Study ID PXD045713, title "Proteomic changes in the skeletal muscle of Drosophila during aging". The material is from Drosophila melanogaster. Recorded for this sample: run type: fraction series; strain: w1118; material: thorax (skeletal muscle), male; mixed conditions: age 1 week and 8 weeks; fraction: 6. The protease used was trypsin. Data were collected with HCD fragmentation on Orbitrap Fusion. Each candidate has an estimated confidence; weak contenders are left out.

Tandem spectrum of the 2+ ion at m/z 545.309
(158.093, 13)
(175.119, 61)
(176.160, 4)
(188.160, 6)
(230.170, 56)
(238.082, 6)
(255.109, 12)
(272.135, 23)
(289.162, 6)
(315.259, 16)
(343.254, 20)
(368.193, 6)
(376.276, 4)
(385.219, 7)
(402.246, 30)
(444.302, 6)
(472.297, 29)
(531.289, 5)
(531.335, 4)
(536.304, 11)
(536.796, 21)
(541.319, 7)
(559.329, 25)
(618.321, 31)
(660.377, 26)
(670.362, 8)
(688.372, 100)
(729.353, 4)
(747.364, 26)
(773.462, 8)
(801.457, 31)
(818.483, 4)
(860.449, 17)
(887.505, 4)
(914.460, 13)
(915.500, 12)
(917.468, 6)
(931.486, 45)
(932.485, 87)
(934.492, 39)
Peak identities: 175.12 y1 +R, 289.16 y2 +N, 402.25 y3 +L, 531.29 y4 +E, 618.32 y5 +S, 747.36 y6 +E, 343.25 b1 +(tmt)-L, 472.30 b2 +E, 559.33 b3 +S, 688.37 b4 +E, 801.46 b5 +L, 915.50 b6 +N, 158.09 y1-NH3, 272.14 y2-NH3, 385.22 y3-NH3, 729.35 y6-H2O, 541.32 b3-H2O, 670.36 b4-H2O, 315.26 a1, 444.30 a2, 531.34 a3, 660.38 a4, 773.46 a5, 887.51 a6, 536.30 p-H2O++, 536.80 p-NH3++, 230.17 cleaved tag
Best hit: (tmt)-LESELNR, 99%
PTMs: a TMT 6/10/11-plex tag on the N-terminus; Share of listed intensity explained: 70%; Source protein: EG:152A3.5 protein (Fbgn0003116;pn protein) (pn, O18399); Organism: Drosophila melanogaster; Neutral mass: 1088.603 Da; Residues whose order the peaks leave open: none